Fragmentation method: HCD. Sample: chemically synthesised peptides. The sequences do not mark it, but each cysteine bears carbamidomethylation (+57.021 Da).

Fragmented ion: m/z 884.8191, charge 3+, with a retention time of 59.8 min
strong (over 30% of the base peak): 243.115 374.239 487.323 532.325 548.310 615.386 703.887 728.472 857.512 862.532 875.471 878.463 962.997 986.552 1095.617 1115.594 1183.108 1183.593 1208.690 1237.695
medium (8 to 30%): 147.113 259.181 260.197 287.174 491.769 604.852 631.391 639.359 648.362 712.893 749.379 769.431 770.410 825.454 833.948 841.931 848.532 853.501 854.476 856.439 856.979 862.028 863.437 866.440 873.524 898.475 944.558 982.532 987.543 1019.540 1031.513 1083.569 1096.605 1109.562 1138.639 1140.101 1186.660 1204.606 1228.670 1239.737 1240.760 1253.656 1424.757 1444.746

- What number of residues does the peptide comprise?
  It contains 22 residues.

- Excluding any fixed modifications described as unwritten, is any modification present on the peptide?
  Negative.

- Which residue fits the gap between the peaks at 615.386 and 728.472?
  Subtraction gives 113.086, which matches the residue mass of leucine or isoleucine (L/I) (113.084).

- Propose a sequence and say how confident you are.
  #1 VENERLLQIISELEEEIQINLK	confident

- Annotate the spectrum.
  - 1115.594: y9
- 986.552: y8
- 548.310: b9 2+
- 374.239: y3
- 703.887: b12-H2O 2+
- 615.386: y5
- 487.323: y4
- 857.512: y7
- 962.997: b16 2+
- 1208.690: b10
- 1095.617: b9
- 728.472: y6
- 604.852: b10 2+
- 712.893: b12 2+
- 1444.746: y12
- 1083.569: b18 2+
- 982.532: b8
- 833.948: b14 2+
- 1228.670: y10
- 491.769: b8 2+
- 260.197: y2
- 147.113: y1
- 898.475: b15 2+
- 854.476: b7
- 769.431: b13 2+
- 770.410: y13-H2O 2+
- 1019.540: b17 2+
- 1424.757: b12
- 1140.101: b19 2+
- 639.359: b11-H2O 2+
- 648.362: b11 2+

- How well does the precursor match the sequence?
  Since the calculated m/z is 884.8200, the error works out to -1.0 ppm.

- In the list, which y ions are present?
  y1, y2, y3, y4, y5, y6, y7, y8, y9, y10 and y12.